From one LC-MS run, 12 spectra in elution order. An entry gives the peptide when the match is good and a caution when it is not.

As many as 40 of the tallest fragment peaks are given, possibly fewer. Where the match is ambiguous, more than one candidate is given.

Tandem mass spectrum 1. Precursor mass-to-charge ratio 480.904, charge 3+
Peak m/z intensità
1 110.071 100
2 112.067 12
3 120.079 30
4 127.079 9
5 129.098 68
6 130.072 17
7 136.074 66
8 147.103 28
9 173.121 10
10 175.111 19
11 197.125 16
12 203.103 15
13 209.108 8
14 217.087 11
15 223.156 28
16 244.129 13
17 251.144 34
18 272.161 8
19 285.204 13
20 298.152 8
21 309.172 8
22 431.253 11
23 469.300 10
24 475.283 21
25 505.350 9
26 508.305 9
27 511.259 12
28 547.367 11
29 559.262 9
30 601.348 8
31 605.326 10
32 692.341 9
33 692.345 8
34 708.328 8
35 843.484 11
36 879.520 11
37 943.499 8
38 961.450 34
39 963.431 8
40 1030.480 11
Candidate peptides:
#1 HLAGVDDQGHLHAA (0.65)
#2 anything else (0.35)
Peak identities:
110.071 imm(H)
223.156 a2
298.152 y3
605.326 y6
708.328 b7
963.431 y9
1030.480 b10

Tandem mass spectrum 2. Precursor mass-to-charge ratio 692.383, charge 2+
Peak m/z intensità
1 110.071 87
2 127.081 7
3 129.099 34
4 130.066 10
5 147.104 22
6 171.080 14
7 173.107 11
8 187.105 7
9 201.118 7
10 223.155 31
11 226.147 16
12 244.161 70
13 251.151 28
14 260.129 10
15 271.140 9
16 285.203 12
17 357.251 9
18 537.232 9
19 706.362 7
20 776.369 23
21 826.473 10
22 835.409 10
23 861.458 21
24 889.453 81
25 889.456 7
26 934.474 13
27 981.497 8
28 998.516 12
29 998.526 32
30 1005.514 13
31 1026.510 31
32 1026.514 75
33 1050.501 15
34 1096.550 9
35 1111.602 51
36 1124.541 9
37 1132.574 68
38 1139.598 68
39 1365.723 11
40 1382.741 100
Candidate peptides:
#1 RYPSSANLHLPK at M+1 (0.80)
#2 anything else (0.20)
Peak identities:
110.071 imm(H)
357.251 y3
776.369 b7
861.458 a8
889.453 b8
998.516 a9
1026.510 b9
1111.602 a10
1139.598 b10

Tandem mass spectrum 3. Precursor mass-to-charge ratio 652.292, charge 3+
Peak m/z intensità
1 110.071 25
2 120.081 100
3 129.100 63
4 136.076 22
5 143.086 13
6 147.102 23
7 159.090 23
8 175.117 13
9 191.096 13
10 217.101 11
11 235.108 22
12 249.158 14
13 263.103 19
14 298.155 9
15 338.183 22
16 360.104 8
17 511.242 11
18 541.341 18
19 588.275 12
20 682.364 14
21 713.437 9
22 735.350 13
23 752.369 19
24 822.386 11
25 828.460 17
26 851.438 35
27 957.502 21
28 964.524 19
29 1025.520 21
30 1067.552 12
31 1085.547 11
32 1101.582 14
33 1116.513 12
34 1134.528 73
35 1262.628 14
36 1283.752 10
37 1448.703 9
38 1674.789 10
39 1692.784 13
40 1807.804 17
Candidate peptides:
#1 FDEDWKPNTSGTSDVEK (0.90)
Peak identities:
120.081 imm(F)
159.090 imm(W)
235.108 a2
263.103 b2
360.104 internal DED
735.350 y7
822.386 y8
1116.513 y11-18
1134.528 y11
1262.628 y12
1448.703 y13
1692.784 y15
1807.804 y16

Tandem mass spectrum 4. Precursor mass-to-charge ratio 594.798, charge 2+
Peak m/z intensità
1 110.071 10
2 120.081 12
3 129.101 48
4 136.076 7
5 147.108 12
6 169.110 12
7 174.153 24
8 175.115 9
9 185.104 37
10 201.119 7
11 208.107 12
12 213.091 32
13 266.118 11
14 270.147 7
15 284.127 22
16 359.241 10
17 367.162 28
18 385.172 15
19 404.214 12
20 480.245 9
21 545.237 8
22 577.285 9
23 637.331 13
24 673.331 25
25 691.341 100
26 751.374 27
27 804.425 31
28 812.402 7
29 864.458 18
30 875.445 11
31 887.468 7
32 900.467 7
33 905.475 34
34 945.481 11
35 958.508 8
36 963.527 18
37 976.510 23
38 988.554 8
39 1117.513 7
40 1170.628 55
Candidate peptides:
#1 DPATLPW[Trp->Kynurenin]GAEK (0.90)
Peak identities:
129.101 y1-18
270.147 internal PAT
284.127 b3
367.162 b4-18
385.172 b4
404.214 y4
480.245 b5-18
545.237 internal PW[Trp->Kynurenin]GAE
673.331 y6-18
691.341 y6
804.425 y7
887.468 y8-18
905.475 y8
958.508 y9-18
976.510 y9

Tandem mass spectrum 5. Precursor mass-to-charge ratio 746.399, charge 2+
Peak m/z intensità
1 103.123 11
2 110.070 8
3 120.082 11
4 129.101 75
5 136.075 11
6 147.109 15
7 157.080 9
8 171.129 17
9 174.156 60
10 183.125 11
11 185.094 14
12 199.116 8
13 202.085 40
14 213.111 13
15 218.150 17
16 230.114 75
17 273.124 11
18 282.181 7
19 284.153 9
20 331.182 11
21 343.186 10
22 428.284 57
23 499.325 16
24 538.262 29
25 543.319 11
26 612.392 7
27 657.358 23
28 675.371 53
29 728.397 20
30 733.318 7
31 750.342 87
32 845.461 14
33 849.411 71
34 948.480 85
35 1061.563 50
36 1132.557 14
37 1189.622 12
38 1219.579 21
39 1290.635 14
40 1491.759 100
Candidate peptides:
#1 VTTQLVVPDSFER at M+1 (0.99)
Peak identities:
120.082 imm(F)
538.262 y4
543.319 b5
733.318 y6-17
750.342 y6
849.411 y7
948.480 y8
1061.563 y9
1189.622 y10

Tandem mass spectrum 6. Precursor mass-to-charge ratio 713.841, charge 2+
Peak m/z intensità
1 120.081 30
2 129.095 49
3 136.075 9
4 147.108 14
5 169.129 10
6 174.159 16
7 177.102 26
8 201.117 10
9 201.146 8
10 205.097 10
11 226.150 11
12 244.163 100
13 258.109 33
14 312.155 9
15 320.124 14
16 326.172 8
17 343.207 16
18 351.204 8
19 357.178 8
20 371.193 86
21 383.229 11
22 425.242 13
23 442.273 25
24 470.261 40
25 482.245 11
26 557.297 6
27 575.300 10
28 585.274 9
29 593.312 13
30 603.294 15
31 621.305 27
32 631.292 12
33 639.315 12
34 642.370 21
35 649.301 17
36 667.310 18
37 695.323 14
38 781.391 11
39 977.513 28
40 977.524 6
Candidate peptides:
#1 GFDEPVDAIMFGK at M+1 (0.90)
Peak identities:
120.081 imm(F)
177.102 a2
205.097 b2
320.124 b3
351.204 y3
482.245 y4
781.391 y7
977.513 y9

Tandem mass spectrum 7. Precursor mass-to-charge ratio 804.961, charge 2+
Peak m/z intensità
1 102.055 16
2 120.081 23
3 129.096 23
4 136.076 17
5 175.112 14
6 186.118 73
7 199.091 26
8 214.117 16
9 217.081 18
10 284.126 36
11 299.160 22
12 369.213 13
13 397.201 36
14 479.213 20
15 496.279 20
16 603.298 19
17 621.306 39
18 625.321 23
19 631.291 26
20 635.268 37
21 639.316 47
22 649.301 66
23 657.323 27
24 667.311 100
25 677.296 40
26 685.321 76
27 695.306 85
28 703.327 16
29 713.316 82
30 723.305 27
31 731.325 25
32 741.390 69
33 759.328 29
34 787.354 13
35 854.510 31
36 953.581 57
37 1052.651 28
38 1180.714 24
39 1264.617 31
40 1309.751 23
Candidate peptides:
#1 NALEQVVIPVLQER at M+1 (0.85)
#2 anything else (0.15)
Peak identities:
102.055 imm(E)
854.510 y7
953.581 y8
1052.651 y9
1180.714 y10
1309.751 y11

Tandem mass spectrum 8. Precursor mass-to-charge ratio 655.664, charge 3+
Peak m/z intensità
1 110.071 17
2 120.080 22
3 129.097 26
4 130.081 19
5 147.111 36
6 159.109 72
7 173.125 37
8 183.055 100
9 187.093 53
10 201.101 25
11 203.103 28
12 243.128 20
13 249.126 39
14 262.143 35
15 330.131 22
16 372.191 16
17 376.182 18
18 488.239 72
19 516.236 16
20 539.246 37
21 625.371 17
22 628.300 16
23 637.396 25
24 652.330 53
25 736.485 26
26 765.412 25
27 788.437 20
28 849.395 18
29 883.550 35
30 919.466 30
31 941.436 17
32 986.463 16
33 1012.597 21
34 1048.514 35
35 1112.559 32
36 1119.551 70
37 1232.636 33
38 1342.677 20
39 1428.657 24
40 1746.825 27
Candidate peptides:
#1 SVVDDIIESNQILYNDK (0.90)
Peak identities:
147.111 y1
262.143 y2
376.182 y3
516.236 b5
539.246 y4
652.330 y5
765.412 y6

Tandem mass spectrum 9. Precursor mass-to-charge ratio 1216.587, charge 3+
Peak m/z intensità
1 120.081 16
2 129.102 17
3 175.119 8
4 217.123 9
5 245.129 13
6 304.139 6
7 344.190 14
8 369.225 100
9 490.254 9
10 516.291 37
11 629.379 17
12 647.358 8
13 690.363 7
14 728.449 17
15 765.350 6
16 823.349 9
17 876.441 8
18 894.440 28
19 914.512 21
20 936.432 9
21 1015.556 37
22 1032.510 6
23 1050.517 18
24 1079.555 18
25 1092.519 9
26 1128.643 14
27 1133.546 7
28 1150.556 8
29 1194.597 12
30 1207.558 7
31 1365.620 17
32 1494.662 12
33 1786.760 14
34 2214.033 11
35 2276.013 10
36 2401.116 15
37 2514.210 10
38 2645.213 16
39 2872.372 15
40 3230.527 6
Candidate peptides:
#1 ISESPNFGGIMLWDASQGFTNTVDGKPYVEQMK at M+1 (0.90)
Peak identities:
120.081 imm(F)
129.102 y1-18
876.441 y7-18
894.440 y7
1050.517 y19^2+
1079.555 y9
1133.546 b11
1194.597 y10
2401.116 y21
2514.210 y22
2645.213 y23
2872.372 y26
3230.527 y29

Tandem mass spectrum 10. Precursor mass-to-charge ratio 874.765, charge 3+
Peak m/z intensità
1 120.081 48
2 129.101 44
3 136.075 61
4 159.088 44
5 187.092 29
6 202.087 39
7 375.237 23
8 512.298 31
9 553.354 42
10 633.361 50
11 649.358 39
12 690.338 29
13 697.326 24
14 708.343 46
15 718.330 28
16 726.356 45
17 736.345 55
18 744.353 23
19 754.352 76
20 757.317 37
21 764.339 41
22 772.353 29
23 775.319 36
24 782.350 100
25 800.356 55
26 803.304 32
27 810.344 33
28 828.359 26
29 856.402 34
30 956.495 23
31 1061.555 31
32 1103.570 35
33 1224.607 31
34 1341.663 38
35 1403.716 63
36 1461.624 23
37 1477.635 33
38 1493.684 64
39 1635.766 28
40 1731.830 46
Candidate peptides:
#1 GEVIAEAGEGEEIIYAELDPEFIK at M+1 (0.60)
#2 anything else (0.40)
Peak identities:
120.081 imm(F)
129.101 y1-18
136.075 imm(Y)
633.361 y5
856.402 b9
1061.555 y9
1224.607 y10

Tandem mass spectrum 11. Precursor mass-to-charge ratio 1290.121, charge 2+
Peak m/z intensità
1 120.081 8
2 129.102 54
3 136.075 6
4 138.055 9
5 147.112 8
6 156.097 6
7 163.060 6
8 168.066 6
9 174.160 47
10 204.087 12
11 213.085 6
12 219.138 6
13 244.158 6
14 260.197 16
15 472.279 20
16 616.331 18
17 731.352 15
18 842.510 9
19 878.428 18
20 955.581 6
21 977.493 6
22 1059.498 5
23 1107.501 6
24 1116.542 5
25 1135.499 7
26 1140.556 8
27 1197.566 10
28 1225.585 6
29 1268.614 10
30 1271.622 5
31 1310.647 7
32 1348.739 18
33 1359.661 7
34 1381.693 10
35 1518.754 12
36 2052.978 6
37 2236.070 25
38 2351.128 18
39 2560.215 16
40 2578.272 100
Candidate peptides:
#1 LDNPSGSLEFHLEYVFN[Deamidated]GSPDIK (0.99)
Peak identities:
120.081 imm(F)
129.102 y1-18
136.075 imm(Y)
147.112 y1
260.197 y2
472.279 y4
616.331 y6
731.352 y7
878.428 y8
977.493 y9
1140.556 y10
1197.566 b11
1310.647 b12
2052.978 y18
2351.128 y21

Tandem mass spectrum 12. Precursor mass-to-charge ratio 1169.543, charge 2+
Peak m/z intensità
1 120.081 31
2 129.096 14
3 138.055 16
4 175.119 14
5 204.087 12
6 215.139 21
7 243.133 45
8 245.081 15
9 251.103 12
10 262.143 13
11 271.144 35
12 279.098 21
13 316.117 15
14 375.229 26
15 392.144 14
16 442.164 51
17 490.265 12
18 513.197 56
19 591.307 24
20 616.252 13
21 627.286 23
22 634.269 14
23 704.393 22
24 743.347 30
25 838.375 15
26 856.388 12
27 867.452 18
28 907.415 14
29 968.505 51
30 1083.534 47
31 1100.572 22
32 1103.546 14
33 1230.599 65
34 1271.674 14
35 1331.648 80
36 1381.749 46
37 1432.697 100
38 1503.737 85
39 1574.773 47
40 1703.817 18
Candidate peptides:
#1 LEEFDEAATTFDTYLTDLSR at M+1 (0.99)
Peak identities:
120.081 imm(F)
175.119 y1
215.139 a2
243.133 b2
316.117 internal DEA
375.229 y3
392.144 internal EFD
490.265 y4
591.307 y5
616.252 b5-18
634.269 b5
704.393 y6
867.452 y7
968.505 y8
1083.534 y9
1230.599 y10
1331.648 y11
1432.697 y12
1503.737 y13
1574.773 y14
1703.817 y15

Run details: Enzymatic digestion was performed using trypsin.